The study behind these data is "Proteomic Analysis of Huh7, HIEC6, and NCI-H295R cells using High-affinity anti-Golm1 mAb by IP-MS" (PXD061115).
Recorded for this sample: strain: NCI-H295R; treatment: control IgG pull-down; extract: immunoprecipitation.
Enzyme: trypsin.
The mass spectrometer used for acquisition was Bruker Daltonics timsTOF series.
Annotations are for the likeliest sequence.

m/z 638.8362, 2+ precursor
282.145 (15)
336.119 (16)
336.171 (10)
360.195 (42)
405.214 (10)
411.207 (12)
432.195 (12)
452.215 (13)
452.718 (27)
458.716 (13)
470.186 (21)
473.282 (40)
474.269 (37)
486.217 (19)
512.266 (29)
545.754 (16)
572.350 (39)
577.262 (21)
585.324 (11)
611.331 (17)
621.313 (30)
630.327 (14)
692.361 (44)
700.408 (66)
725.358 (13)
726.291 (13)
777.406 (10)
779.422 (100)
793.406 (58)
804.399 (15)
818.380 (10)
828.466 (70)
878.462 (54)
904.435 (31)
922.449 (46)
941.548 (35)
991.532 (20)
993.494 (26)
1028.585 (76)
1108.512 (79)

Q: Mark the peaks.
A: y3 +NAR at 360.195, y4 +I at 473.282, y5 +V at 572.350, y6 +Q at 700.408, y7 +Q at 828.466, y8 +L at 941.548, y9 +S at 1028.585, b3 +TM(ox)S at 336.119, b5 +LQ at 577.262, b7 +QV at 804.399, p-NH3++ at 630.327

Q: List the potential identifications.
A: {"TM(ox)SLQQVINAR": "very high"}

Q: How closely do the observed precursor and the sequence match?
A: Theoretical m/z = 638.8375, thus error = -2.1 ppm.

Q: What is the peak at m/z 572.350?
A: The signal at m/z 572.350 corresponds to y5, namely the last 5 residues (VINAR), charge 1+.

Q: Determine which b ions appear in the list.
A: b3, b5 and b7.

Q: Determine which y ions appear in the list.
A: y3, y4, y5, y6, y7, y8 and y9.